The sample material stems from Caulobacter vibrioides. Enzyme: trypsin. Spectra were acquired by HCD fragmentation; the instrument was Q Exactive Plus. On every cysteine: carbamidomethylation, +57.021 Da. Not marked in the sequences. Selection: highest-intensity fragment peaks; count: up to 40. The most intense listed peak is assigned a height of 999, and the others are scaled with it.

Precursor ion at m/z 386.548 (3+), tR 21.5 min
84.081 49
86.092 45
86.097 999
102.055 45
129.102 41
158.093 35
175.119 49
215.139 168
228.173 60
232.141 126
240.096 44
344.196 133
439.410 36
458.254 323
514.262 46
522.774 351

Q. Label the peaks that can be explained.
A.
- Imm-L/I, 86.097
- Imm-E, 102.055
- y1-NH3, 158.093
- y1, 175.119
- a2, 215.139
- y2, 232.141
- y6^2, 344.196
- y8^2, 458.254
- y5-NH3, 514.262
- y9^2, 522.774

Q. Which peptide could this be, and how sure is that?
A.
- IELDRVAEGR (confidence 99%)

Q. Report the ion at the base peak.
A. The peak at m/z 86.097 is assigned to Imm-L/I, which represents the immonium ion of leucine or isoleucine.

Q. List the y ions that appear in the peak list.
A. y1, y2, y6, y8 and y9.

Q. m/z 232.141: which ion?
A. The signal at m/z 232.141 is annotated y2: the last 2 residues (GR), charge 1+.

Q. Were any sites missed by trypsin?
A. Yes, 1; the enzyme did not cut after R5.